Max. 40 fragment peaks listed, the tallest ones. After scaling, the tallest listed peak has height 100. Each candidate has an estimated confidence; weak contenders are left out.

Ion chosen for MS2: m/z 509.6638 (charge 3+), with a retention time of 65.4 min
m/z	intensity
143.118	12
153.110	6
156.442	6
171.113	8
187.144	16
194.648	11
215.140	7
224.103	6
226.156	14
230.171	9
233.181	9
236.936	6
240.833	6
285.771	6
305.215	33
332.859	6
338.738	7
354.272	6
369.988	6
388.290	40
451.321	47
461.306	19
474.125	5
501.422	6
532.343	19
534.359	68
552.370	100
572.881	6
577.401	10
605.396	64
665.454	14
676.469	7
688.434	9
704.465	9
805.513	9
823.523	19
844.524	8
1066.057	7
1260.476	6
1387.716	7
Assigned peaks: 451.321 y(1) | 552.370 y(2) | 665.454 y(3) | 823.523 y(5) | 534.359 b(2) | 605.396 b(3) | 704.465 b(4) | 805.513 y(5)-H2O | 844.524 b(6)-H2O | 577.401 a(3) | 676.469 a(4) | 143.118 int AV-CO | 171.113 int AV | 187.144 int TI-CO | 215.140 int TI | 305.215 whole tag
Top hit: TK(tmtpro)AVGTITK(tmtpro)
Confidence: high, 99%
Modified residues: a TMTpro tag on K2 and a TMTpro tag on K9
Intensity explained: 65%
Backbone bonds with an ion: 6 of 8
Protein: GTP-binding protein 1 (Gtpbp1, O08582)
Location: 564-572
Organism: Mus musculus
Precursor neutral mass: 1525.970 Da
Order not shown by the fragments: T1-K2, G5-T6

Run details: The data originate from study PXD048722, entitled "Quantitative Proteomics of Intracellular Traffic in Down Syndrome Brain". In terms of species, the sample is from Mus musculus. Experimental condition: strain: Ts65Dn x B6C3F1 offspring; material: cerebral cortex synaptic fraction; extract: Triton-insoluble synaptic fraction. Proteins were digested with trypsin. Instrument used: Orbitrap Fusion.